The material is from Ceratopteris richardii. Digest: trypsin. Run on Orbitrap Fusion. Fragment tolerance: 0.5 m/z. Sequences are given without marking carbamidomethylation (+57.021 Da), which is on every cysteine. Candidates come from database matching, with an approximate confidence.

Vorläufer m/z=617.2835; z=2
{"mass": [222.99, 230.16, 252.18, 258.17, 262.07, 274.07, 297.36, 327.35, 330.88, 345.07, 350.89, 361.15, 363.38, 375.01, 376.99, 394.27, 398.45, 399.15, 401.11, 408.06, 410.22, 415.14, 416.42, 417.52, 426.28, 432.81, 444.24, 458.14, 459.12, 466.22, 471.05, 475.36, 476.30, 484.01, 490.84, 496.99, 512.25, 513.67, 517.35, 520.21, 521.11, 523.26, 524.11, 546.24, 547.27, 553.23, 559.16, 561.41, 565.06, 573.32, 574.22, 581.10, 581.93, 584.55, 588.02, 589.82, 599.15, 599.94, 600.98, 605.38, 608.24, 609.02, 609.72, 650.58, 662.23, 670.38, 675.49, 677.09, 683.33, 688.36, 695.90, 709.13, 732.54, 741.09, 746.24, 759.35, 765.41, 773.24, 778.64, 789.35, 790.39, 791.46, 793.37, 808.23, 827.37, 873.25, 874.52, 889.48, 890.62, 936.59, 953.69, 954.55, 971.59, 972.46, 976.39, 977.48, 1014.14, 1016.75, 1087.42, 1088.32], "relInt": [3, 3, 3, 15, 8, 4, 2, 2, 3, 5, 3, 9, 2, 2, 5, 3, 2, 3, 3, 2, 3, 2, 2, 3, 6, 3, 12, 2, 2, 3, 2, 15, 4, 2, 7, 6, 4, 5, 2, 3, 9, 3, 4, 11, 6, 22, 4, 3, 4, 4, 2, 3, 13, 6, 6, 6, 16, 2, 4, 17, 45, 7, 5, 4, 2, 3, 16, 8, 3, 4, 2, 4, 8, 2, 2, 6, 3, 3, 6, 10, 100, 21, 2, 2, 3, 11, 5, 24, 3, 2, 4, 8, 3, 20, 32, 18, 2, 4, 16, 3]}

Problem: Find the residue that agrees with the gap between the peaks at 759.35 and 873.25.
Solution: Measured gap 113.90 versus residue mass 114.04: a match to asparagine (N).

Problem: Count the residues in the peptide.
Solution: Length: 12 residues.

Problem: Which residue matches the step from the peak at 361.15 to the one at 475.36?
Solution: The observed gap, 114.21, agrees with the residue mass of asparagine (N), 114.04.

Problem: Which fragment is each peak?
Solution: 262.07 = y2 +DK | 361.15 = y3 +V | 475.36 = y4 +N | 546.24 = y5 +A | 675.49 = y6 +E | 790.39 = y7 +D | 889.48 = y8 +V | 976.39 = y9 +S | 553.23 = y10²⁺ +E | 581.93 = y11²⁺ +G | 258.17 = b3 +AGE | 345.07 = b4 +S | 444.24 = b5 +V | 559.16 = b6 +D | 688.36 = b7 +E | 759.35 = b8 +A | 873.25 = b9 +N | 972.46 = b10 +V | 1087.42 = b11 +D | 426.28 = b5-H2O | 670.38 = b7-H2O | 230.16 = a3 | 608.24 = precursor-H2O²⁺ | 476.30 = y4 M+1 | 791.46 = y7 M+1 | 890.62 = y8 M+1 | 977.48 = y9 M+1 | 1088.32 = b11 M+1

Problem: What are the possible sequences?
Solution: AGESVDEANVDK
Chance of being right: 99%

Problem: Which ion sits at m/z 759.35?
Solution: The identity of the m/z 759.35 peak is b8: the first 8 residues (AGESVDEA), charge 1+.

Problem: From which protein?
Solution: Elongation factor P (KP509_24G041300, A0A8T2RU18), residues 105 to 116.